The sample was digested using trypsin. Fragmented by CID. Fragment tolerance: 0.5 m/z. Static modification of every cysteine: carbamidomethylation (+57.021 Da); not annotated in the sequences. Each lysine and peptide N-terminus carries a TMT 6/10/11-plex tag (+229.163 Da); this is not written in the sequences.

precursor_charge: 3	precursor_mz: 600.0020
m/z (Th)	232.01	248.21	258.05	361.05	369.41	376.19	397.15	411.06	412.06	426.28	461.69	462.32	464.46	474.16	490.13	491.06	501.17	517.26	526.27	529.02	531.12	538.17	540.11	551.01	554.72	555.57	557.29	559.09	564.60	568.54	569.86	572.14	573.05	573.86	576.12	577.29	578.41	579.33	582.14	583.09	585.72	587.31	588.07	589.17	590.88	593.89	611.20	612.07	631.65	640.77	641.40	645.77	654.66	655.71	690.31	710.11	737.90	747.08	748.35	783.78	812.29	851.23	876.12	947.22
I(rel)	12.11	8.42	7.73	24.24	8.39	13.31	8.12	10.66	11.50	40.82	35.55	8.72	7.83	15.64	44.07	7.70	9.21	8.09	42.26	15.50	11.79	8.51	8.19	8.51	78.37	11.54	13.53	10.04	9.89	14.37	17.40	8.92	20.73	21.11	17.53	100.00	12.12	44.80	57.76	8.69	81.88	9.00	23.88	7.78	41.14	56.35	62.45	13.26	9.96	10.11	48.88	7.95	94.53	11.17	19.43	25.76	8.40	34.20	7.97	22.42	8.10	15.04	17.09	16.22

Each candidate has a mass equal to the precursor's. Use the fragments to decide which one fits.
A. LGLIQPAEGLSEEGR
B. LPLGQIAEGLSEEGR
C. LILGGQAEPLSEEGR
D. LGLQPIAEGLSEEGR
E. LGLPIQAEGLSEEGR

Option D. Count the b and y ions that match: 10 for A, 11 for B, 6 for C, 13 for D and 11 for E.

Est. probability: 0.99
Peak assignments: y2 232.01 | y3 361.05 | y4 490.13 | y5 577.29 | y6 690.31 | y7 747.08 | y9 947.22 | y9^2 474.16 | y11^2 579.33 | b4 641.40 | b7^2 461.69 | b8^2 526.27 | b9^2 554.72 | b10^2 611.20 | b11^2 654.66 | b13^2 783.78 | b14^2 812.29 | b11-18^2 645.77 | precursor-18^3 593.89 | y4+i 491.06 | y5+i 578.41